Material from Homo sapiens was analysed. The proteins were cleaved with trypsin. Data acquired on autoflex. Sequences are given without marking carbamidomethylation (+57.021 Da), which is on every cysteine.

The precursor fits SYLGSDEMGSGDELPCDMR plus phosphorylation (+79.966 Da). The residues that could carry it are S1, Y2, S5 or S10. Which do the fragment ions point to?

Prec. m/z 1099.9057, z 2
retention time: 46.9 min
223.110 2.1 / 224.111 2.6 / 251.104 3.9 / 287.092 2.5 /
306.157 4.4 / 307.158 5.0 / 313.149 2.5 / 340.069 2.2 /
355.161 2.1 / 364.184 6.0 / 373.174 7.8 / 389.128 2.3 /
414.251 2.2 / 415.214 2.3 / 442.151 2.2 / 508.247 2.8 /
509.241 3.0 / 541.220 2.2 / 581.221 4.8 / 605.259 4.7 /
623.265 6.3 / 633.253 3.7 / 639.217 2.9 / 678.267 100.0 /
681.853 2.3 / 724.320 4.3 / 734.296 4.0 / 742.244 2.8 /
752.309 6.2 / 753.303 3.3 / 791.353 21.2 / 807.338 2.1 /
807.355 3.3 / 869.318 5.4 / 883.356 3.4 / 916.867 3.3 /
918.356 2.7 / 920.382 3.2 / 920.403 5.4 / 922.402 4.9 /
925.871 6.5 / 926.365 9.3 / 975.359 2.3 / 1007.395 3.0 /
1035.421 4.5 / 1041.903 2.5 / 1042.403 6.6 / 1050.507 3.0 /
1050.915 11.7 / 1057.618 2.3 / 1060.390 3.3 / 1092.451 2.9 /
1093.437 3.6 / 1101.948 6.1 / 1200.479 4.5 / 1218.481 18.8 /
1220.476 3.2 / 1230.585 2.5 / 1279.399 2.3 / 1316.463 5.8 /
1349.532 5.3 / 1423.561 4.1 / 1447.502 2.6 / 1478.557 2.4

It is on S10, making the peptide SYLGSDEMGS[Phospho]GDELPCDMR. The assignment to S10 agrees with b6 at 623.265, b7 at 752.309 and y11 at 1316.463, while the assignment to S5 does not. What is seen for b3 at 364.184, b6 at 623.265 and b7 at 752.309 fits S10 and does not fit Y2. Localization to S10 is in line with b3 at 364.184, b6 at 623.265 and b7 at 752.309; localization to S1 is not.

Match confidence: near certain, 99%
Peak identities: 223.11 = a2 | 251.10 = b2 | 306.16 = y2 | 364.18 = b3 | 373.17 = LGSD internal | 389.13 = GSDE internal | 508.25 = b5 | 581.22 = y4 | 605.26 = b6-H2O | 623.27 = b6 | 678.27 = y5 | 734.30 = b7-H2O | 752.31 = b7 | 791.35 = y6 | 869.32 = y16-H3PO4²⁺ | 883.36 = b8 | 920.40 = y7 | 925.87 = y17-H3PO4²⁺ | 926.37 = y17-H3PO4²⁺ M+1 | 1007.40 = y18-H3PO4²⁺ | 1035.42 = y8 | 1050.92 = precursor-H3PO4²⁺ | 1092.45 = y9 | 1218.48 = y11-H3PO4 | 1279.40 = b12 | 1316.46 = y11 | 1349.53 = y12-H3PO4 | 1423.56 = b14-H3PO4 | 1447.50 = y12 | 1478.56 = y13-H3PO4